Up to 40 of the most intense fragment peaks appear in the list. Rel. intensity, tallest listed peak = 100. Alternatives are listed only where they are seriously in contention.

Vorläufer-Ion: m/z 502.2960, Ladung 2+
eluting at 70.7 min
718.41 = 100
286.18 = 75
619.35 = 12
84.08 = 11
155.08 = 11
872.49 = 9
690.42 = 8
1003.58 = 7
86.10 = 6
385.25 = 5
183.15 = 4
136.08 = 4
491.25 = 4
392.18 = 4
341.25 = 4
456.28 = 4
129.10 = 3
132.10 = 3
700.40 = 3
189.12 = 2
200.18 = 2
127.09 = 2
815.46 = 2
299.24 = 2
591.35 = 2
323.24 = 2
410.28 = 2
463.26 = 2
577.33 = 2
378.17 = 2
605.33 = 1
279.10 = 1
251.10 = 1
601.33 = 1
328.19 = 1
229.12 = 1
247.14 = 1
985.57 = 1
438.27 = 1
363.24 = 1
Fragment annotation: 132.10 y1; 189.12 y2; 286.18 y3; 385.25 y4; 341.25 b3; 456.28 b4; 619.35 b5; 718.41 b6; 815.46 b7; 872.49 b8; 323.24 b3-H2O; 438.27 b4-H2O; 601.33 b5-H2O; 700.40 b6-H2O; 200.18 a2; 591.35 a5; 690.42 a6; 1003.58 prec; 127.09 internal PG-CO; 155.08 internal PG; 229.12 internal ID; 251.10 internal DY-CO; 279.10 internal DY; 328.19 internal VID; 378.17 internal DYV; 392.18 internal IDY; 491.25 internal VIDY; 84.08 Imm-K-NH3; 86.10 Imm-L/I; 136.08 Imm-Y
Matches:
  KVIDYVPGI - almost certain, 99%
Mods: none | Error: +2.5 ppm | Cleavages seen: 6 of 8 | Protein match: Protein mono-ADP-ribosyltransferase TIPARP (TIPARP, Q7Z3E1) | Protein positions: 180-188 | Organism: Homo sapiens | Observed mass: 1002.577 Da | Order not fixed by the main ion series: K1-I3

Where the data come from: The sample originates from Homo sapiens. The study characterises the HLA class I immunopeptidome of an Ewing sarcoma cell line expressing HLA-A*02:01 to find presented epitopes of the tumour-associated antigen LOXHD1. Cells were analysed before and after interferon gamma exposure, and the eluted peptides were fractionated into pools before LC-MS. The sample: run type: fraction series; strain: SK-N-MC expressing HLA-A*02:01; material: cells; health: Ewing sarcoma; treatment: untreated; extract: HLA class I peptides (bb7.2 immunoprecipitation); fraction: 3. Note that the peptides were measured with no protease digestion. Measurements were performed with Orbitrap Fusion as the instrument.